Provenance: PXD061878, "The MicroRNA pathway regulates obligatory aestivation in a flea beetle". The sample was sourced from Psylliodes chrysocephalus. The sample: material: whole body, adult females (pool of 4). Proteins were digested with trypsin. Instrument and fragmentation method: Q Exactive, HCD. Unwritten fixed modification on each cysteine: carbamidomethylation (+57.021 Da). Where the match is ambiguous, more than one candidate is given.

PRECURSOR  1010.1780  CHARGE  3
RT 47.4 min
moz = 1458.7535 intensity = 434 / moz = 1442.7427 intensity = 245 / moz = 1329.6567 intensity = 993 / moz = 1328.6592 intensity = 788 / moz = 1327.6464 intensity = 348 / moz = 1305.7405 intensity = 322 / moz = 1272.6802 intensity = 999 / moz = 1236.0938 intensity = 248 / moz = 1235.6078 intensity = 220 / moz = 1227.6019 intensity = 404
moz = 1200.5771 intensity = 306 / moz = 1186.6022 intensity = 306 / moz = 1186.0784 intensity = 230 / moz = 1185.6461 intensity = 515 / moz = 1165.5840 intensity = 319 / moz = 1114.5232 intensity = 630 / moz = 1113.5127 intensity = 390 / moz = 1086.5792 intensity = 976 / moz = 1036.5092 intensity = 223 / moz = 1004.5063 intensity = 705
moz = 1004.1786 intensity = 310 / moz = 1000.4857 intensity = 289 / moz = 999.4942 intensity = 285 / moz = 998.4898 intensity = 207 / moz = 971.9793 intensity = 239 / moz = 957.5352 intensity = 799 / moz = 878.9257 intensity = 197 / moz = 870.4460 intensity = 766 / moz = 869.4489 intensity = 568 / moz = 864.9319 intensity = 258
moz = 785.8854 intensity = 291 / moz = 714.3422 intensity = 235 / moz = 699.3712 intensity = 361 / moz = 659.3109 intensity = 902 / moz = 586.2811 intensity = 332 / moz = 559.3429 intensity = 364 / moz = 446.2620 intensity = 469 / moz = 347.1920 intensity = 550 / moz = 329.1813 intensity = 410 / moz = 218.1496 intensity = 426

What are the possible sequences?
AALSDQIKDEEKNQWSVEGQNVLVEAK (secure)

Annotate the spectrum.
218.1496 -> y2 | 329.1813 -> y3-H2O | 347.1920 -> y3 | 446.2620 -> y4 | 559.3429 -> y5 | 586.2811 -> b6 | 699.3712 -> b7 | 785.8854 -> b14 2+ | 878.9257 -> b15 2+ | 957.5352 -> y9 | 971.9793 -> b17 2+ | 1004.1786 -> prec-H2O 3+ | 1004.5063 -> prec-NH3 3+ | 1036.5092 -> b18 2+ | 1086.5792 -> y10 | 1165.5840 -> y20 2+ | 1185.6461 -> y11 | 1186.0784 -> b21 2+ | 1200.5771 -> b11 | 1235.6078 -> b22 2+ | 1272.6802 -> y12 | 1328.6592 -> b12 | 1329.6567 -> b12 isotope | 1458.7535 -> y13